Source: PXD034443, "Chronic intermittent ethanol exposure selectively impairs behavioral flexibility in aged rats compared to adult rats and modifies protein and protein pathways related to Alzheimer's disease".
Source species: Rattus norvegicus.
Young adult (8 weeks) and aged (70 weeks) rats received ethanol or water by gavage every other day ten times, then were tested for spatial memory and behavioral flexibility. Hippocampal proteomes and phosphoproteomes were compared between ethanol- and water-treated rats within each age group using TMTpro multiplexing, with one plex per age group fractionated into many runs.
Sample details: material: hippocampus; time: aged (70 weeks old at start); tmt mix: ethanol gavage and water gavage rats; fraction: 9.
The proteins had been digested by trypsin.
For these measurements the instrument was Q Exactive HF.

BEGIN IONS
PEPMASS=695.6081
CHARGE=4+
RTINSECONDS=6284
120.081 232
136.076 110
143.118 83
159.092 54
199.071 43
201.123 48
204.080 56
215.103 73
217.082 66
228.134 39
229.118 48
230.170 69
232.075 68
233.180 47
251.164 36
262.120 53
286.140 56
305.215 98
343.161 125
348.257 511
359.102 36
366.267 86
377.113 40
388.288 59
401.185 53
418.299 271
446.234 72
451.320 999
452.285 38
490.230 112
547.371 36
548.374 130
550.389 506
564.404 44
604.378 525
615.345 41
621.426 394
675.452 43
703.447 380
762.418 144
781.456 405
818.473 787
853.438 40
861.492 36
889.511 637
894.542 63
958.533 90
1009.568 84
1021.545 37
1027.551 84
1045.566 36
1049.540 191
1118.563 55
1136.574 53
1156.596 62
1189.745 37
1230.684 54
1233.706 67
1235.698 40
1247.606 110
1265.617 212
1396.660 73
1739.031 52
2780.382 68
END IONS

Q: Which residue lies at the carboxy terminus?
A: Lysine, symbol K.

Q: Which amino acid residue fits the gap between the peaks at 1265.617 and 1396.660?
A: The difference is 131.043, which corresponds to methionine (M), residue mass 131.040.

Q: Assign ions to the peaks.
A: y1 = 451.320 | y2 = 550.389 | y3 = 621.426 | y4 = 781.456 | y5 = 894.542 | y6 = 1009.568 | b1 = 418.299 | b2 = 604.378 | b3 = 703.447 | b4 = 818.473 | b5 = 889.511 | b6 = 1049.540 | b7 = 1136.574 | b8 = 1265.617 | b9 = 1396.660 | b7-H2O = 1118.563 | b8-H2O = 1247.606 | a3 = 675.452 | a6 = 1021.545 | internal-SE-H2O = 199.071 | internal-LD-CO = 201.123 | internal-AC[+57.0215]-CO = 204.080 | internal-VD = 215.103 | internal-SE = 217.082 | internal-GGL = 228.134 | internal-LD = 229.118 | internal-AC[+57.0215] = 232.075 | internal-FGG = 262.120 | internal-VDA = 286.140 | internal-GGLD = 343.161 | internal-C[+57.0215]SE-H2O = 359.102 | internal-C[+57.0215]SE = 377.113 | internal-WVD = 401.185 | imm(F) = 120.081 | imm(W) = 159.092 | tag ion = 305.215

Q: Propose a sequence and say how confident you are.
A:
  [+304.2071]-LWVDAC[+57.0215]SEMFGGLDIC[+57.0215]AVK[+304.2071], very high, 99%